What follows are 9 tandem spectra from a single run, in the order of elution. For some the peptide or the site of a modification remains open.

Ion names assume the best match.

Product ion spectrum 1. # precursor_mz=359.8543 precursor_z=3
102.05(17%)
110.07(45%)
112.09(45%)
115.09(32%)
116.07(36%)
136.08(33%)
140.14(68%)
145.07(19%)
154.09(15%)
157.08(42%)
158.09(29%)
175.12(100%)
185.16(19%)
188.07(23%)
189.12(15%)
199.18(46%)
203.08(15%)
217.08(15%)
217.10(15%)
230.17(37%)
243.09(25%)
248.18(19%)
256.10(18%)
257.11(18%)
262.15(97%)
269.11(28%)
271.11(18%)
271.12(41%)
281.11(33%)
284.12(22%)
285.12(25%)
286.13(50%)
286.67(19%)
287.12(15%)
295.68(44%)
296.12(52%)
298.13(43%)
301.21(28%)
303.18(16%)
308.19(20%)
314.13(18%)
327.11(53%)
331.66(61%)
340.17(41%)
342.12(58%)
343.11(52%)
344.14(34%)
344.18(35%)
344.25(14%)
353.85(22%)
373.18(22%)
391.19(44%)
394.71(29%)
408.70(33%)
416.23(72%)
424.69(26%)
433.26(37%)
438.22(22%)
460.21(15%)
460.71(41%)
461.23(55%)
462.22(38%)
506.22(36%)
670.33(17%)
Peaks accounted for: y1 +R = 175.12 | y2 +S = 262.15 | y3 +E = 391.19 | y4 +D = 506.22 | y5(2+) +R = 331.66 | b1 +[TMT6plex]-A = 301.21 | b2 +D = 416.23 | b3(2+) +R = 286.67 | b4(2+) +D = 344.18 | b5(2+) +E = 408.70 | y1-NH3 = 158.09 | y3-H2O = 373.18 | b4-NH3 = 670.33 | parent-H2O(3+) = 353.85 | E immonium = 102.05 | R-NH3 immonium = 112.09 | cleaved tag = 230.17
Peptide call: [TMT6plex]-ADRDESR
Probability correct: 0.99

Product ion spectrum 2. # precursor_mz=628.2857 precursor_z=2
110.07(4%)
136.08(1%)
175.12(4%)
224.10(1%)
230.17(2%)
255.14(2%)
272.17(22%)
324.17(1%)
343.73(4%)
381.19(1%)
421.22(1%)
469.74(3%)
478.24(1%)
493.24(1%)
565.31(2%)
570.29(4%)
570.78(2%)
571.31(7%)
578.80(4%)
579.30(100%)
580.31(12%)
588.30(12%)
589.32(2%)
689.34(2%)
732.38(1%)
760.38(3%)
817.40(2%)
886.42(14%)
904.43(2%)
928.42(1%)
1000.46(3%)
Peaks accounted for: y1 +R = 175.12 | y2 +P = 272.17 | b7 = 689.34 | b8 +A = 760.38 | b9 +G = 817.40 | y2-NH3 = 255.14 | b10-H3PO4 = 886.42 | a8 = 732.38 | parent-H3PO4(2+) = 579.30 | cleaved tag = 230.17
Peptide call: [TMT6plex]-GGSSGGGAGS[Phospho]PR
Probability correct: 0.90

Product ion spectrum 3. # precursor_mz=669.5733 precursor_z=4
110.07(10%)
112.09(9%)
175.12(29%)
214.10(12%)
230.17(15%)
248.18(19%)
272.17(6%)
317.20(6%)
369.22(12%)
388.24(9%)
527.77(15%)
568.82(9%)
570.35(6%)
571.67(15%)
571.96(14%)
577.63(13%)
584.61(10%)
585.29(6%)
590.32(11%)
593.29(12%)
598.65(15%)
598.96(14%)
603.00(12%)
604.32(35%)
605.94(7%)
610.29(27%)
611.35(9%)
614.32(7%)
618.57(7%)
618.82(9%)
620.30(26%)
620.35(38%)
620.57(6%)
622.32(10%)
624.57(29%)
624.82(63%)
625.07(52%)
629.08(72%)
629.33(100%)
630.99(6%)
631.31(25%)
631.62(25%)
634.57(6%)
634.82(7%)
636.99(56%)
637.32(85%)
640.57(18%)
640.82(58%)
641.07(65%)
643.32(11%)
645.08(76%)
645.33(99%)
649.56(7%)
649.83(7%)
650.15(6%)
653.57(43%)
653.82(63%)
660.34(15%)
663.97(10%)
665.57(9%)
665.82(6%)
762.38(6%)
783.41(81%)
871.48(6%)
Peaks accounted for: y1 +R = 175.12 | y2 +P = 272.17 | y3 +P = 369.22 | y7 = 783.41 | y9(2+) +RD = 527.77 | y10(2+) +D = 585.29 | b1 +[TMT6plex]-S = 317.20 | b2 +A = 388.24 | b15(3+) = 631.62 | b16(3+) +P = 663.97 | b13-H3PO4(2+) = 762.38 | parent-H3PO4(4+) = 645.08 | parent-CH4SO(4+) = 653.57 | R-NH3 immonium = 112.09 | cleaved tag = 230.17 | parent-H3PO4(4+) isotope = 645.33 | parent-CH4SO(4+) isotope = 653.82
Peptide call: [TMT6plex]-SAPS[Phospho]GPM[Oxidation]GRPSRDRDPYGPPPR
Probability correct: 0.80
Other candidates: [TMT6plex]-SAPSGPM[Oxidation]GRPS[Phospho]RDRDPYGPPPR (prob. 0.15)
Positional isomers that this scan does not fully resolve.

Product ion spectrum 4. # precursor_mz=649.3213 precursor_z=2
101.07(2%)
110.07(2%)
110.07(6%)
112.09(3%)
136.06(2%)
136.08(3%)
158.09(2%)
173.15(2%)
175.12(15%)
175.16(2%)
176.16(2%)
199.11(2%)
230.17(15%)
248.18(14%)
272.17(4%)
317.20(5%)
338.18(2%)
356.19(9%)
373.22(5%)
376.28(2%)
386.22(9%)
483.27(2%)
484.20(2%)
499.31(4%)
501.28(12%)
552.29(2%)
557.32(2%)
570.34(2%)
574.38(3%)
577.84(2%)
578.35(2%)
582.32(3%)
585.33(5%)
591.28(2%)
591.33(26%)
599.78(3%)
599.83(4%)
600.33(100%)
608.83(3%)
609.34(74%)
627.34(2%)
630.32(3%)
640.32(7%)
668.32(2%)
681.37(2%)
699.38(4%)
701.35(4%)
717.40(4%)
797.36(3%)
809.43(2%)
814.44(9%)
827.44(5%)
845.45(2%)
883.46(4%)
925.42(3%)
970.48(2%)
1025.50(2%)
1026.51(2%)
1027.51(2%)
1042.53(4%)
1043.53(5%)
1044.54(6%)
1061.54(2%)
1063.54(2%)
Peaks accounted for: y1 +R = 175.12 | y3 +PT = 373.22 | y4 +Q = 501.28 | y5 +E = 630.32 | y6 +A = 701.35 | y7 +L = 814.44 | b1 +[TMT6plex]-S = 317.20 | b2 +S[Phospho] = 484.20 | b4 +LA = 668.32 | b5 +E = 797.36 | b6 +Q = 925.42 | y1-NH3 = 158.09 | y3-NH3 = 356.19 | y4-H2O = 483.27 | y8-H3PO4 = 883.46 | b2-H3PO4 = 386.22 | b3-H3PO4 = 499.31 | b4-H3PO4 = 570.34 | b5-H3PO4 = 699.38 | b6-H3PO4 = 827.44 | parent-H3PO4(2+) = 600.33 | parent-H2O(2+) = 640.32 | internal PT = 199.11 | Q immonium = 101.07 | R-NH3 immonium = 112.09 | cleaved tag = 230.17
Peptide call: [TMT6plex]-SS[Phospho]LAEQPTR
Probability correct: 0.99

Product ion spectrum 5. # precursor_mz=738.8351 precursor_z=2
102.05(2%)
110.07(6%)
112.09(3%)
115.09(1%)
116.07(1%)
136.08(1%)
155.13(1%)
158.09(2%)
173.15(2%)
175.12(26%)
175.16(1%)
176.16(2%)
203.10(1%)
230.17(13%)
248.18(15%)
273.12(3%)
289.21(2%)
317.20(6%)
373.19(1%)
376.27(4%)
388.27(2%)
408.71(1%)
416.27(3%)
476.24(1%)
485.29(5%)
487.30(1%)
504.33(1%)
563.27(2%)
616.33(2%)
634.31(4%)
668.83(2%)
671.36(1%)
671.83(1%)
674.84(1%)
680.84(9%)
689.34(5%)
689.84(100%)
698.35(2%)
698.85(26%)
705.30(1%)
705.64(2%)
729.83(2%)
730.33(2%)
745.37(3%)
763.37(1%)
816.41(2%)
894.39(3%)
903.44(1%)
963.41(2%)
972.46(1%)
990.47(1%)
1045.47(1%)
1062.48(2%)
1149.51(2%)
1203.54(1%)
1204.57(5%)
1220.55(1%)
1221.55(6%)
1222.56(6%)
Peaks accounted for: y1 +R = 175.12 | y4 +SVD = 476.24 | y5 +S = 563.27 | y6 +A = 634.31 | y8 +ME = 894.39 | b1 +[TMT6plex]-S = 317.20 | b2 +V = 416.27 | y1-NH3 = 158.09 | y2-NH3 = 273.12 | y9-H3PO4 = 963.41 | y10-H3PO4 = 1062.48 | b3-H3PO4 = 485.29 | b4-H3PO4 = 616.33 | b5-H3PO4 = 745.37 | b6-H3PO4 = 816.41 | b7-H3PO4 = 903.44 | b8-H3PO4 = 990.47 | b10-H3PO4 = 1204.57 | a1 = 289.21 | a2 = 388.27 | parent-H3PO4(2+) = 689.84 | parent-H2O(2+) = 729.83 | E immonium = 102.05 | R-NH3 immonium = 112.09 | cleaved tag = 230.17 | parent-H2O(2+) isotope = 730.33
Peptide call: [TMT6plex]-SVS[Phospho]MEASSVDR
Probability correct: 0.99

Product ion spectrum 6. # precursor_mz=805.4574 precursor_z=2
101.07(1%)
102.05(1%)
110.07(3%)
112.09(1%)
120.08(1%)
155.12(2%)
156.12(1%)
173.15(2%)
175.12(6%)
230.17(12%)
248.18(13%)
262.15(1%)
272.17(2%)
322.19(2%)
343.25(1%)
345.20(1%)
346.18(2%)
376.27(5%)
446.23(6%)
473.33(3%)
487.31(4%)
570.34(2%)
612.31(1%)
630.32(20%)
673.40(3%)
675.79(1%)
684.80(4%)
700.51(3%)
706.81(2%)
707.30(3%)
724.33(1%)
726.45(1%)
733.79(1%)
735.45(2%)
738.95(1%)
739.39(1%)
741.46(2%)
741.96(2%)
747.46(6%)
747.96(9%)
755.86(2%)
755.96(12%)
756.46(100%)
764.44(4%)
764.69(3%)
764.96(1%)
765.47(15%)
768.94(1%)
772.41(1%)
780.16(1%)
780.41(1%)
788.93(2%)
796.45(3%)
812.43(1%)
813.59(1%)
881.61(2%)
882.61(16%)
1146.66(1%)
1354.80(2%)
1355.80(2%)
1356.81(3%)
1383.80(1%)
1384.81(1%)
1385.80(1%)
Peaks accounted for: y1 +R = 175.12 | y2 +S = 262.15 | y4 +PS = 446.23 | y6 +PS = 630.32 | b1 +[TMT6plex]-L = 343.25 | b2 +K[TMT6plex] = 700.51 | b3 +L = 813.59 | y6-H2O = 612.31 | y8-H3PO4 = 812.43 | b4-H3PO4 = 882.61 | b6-H2O = 1146.66 | parent-H3PO4(2+) = 756.46 | parent-H2O(2+) = 796.45 | R-NH3 immonium = 112.09 | cleaved tag = 230.17
Peptide call: [TMT6plex]-LK[TMT6plex]LS[Phospho]PSPSSR
Probability correct: 0.99

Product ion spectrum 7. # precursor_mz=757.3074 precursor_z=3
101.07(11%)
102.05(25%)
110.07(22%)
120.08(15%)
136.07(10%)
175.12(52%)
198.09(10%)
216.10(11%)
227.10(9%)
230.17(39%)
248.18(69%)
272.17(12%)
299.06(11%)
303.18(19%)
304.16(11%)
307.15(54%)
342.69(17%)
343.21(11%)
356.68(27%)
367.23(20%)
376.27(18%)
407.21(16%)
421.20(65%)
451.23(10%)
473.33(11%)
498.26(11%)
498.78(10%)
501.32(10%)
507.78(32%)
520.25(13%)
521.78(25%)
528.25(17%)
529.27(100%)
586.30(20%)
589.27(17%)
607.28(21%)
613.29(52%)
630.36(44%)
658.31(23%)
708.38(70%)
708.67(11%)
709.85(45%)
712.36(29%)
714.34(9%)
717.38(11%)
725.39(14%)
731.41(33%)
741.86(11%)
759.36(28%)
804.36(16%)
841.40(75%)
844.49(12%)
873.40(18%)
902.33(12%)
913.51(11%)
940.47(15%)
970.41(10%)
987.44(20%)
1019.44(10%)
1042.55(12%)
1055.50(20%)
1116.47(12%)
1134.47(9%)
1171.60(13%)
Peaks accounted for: y1 +R = 175.12 | y2 +E = 304.16 | y3 +F = 451.23 | b1 +[TMT6plex]-H = 367.23 | b2 +M = 498.26 | b3 +D = 613.29 | b3(2+) = 307.15 | b4 +V = 712.36 | b4(2+) = 356.68 | b5 +E = 841.40 | b5(2+) = 421.20 | b6 +V = 940.47 | b7 +D = 1055.50 | b7(2+) = 528.25 | y4-H3PO4 = 520.25 | y5-H3PO4 = 607.28 | y7-H3PO4 = 902.33 | Q immonium = 101.07 | E immonium = 102.05 | H immonium = 110.07 | F immonium = 120.08 | cleaved tag = 230.17
Peptide call: [TMT6plex]-HMDVEVDSQS[Phospho]QSS[Phospho]FER
Probability correct: 0.80
Other candidates: [TMT6plex]-HMDVEVDS[Phospho]QSQSS[Phospho]FER (prob. 0.10); [TMT6plex]-HMDVEVDSQS[Phospho]QS[Phospho]SFER (prob. 0.05); [TMT6plex]-HMDVEVDSQSQS[Phospho]S[Phospho]FER (prob. 0.05)
Positional isomers that this scan does not fully resolve.

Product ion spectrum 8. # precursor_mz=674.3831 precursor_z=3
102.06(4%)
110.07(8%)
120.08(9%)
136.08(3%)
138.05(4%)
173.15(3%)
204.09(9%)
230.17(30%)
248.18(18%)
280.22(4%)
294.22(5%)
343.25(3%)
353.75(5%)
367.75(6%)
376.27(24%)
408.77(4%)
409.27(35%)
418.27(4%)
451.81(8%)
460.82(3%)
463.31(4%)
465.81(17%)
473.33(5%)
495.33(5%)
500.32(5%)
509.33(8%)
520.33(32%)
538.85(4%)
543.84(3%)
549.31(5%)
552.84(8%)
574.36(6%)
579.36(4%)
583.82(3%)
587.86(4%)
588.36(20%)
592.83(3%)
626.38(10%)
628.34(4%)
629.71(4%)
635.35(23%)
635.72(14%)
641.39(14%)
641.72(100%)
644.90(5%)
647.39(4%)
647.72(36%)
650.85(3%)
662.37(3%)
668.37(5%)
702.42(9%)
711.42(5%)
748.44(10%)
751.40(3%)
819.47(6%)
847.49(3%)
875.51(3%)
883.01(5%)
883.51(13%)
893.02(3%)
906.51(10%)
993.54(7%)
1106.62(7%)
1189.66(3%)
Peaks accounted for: y1 +K[TMT6plex] = 376.27 | y2 +S = 463.31 | y3 +G = 520.33 | y4 +D = 635.35 | y5 +L = 748.44 | y6 +A = 819.47 | y7 +S = 906.51 | y8 +S = 993.54 | y9 +L = 1106.62 | b1(2+) +[TMT6plex]-K[TMT6plex] = 294.22 | b2(2+) +F = 367.75 | b9(2+) = 751.40 | y10-H3PO4 = 1189.66 | b3-H3PO4(2+) = 409.27 | b4-H3PO4(2+) = 465.81 | b5-H3PO4(2+) = 509.33 | b5-H2O(2+) = 549.31 | b6-H3PO4(2+) = 552.84 | b6-H2O(2+) = 592.83 | b7-H3PO4(2+) = 588.36 | b7-H2O(2+) = 628.34 | b8-H3PO4(2+) = 644.90 | b9-H3PO4(2+) = 702.42 | parent-H3PO4(3+) = 641.72 | parent-H2O(3+) = 668.37 | F immonium = 120.08 | cleaved tag = 230.17
Peptide call: [TMT6plex]-K[TMT6plex]FT[Phospho]LSSALDGSK[TMT6plex]
Probability correct: 0.99

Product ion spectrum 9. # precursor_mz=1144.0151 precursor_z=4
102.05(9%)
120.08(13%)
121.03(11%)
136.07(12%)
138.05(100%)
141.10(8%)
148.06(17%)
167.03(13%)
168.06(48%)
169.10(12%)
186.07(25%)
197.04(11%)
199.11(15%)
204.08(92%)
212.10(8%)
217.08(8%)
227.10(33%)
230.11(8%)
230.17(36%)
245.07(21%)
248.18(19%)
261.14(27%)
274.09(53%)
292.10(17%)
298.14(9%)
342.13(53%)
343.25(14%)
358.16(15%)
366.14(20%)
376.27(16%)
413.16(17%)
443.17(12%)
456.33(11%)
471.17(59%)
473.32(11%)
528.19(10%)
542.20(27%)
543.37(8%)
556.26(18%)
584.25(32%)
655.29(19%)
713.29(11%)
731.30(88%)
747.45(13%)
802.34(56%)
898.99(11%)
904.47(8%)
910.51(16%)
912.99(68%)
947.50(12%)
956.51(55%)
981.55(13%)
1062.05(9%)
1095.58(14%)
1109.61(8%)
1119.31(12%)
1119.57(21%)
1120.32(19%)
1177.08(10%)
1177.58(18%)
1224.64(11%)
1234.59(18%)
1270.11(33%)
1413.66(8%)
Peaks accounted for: y1 +E = 148.06 | y2 +L = 261.14 | y6 = 731.30 | y7 +A = 802.34 | b1 +[TMT6plex]-L = 343.25 | b2 +L = 456.33 | b3 +S = 543.37 | b5 +FG = 747.45 | b6 +Y = 910.51 | b7 +A = 981.55 | b8 +Q = 1109.61 | b9 +D = 1224.64 | b12(2+) +ENK[TMT6plex] = 912.99 | b13(2+) +S = 956.51 | b15(2+) +PN = 1062.05 | b16(2+) +D = 1119.57 | b17(2+) +D = 1177.08 | b18(2+) +D = 1234.59 | b19(2+) +A = 1270.11 | y6-H2O = 713.29 | b12-NH3(2+) = 904.47 | b13-H2O(2+) = 947.50 | b22-H3PO4(2+) = 1413.66 | internal APE = 298.14 | internal PED = 342.13 | internal DEL = 358.16 | internal APED = 413.16 | internal PEDE = 471.17 | internal PEDEL = 584.25 | E immonium = 102.05 | F immonium = 120.08 | Y immonium = 136.07 | cleaved tag = 230.17 | b17(2+) isotope = 1177.58
Peptide call: [TMT6plex]-LLSFGYAQDENK[TMT6plex]SPNDDDAS[Phospho]SMTSEQTSTIAPEDELE
Probability correct: 0.30
Other candidates: [TMT6plex]-LLSFGYAQDENK[TMT6plex]SPNDDDASS[Phospho]MTSEQTSTIAPEDELE (prob. 0.20); [TMT6plex]-LLSFGYAQDENK[TMT6plex]SPNDDDASSMTSEQTS[Phospho]TIAPEDELE (prob. 0.15); [TMT6plex]-LLSFGYAQDENK[TMT6plex]SPNDDDASSMTS[Phospho]EQTSTIAPEDELE (prob. 0.15)
Positional isomers that this scan does not fully resolve.

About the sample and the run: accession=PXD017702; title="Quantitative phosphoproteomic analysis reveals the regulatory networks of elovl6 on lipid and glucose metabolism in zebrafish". Species: Danio rerio. Digestion was done with trypsin. Instrument used: Q Exactive Plus. Fragmentation used: HCD.